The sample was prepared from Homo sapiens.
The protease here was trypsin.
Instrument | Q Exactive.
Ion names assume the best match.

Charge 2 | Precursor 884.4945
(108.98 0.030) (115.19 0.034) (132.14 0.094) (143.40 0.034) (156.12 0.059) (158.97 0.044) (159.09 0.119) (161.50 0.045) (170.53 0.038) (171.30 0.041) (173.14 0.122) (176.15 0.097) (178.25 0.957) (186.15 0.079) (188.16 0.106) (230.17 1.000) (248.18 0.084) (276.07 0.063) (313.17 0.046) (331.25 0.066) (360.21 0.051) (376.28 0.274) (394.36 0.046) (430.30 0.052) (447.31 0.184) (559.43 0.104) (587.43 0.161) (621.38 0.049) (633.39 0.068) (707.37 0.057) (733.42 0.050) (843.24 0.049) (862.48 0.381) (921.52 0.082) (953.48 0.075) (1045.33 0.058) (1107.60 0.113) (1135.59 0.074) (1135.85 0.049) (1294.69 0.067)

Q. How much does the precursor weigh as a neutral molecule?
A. Multiplying (m/z − 1.00728) by 2 gives a neutral mass of 1766.974 Da.

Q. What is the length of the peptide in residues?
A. Residue count: 8.

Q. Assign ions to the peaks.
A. y1 at 376.28 | y2 at 447.31 | y3 at 633.39 | b1 at 587.43 | b3 at 862.48 | b5 at 1135.59 | a1 at 559.43 | a5 at 1107.60 | cleaved tag at 230.17

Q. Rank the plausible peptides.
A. (+229.16)-K(+229.16)C(+57.02)DSWWAK(+229.16)
Probability: 95%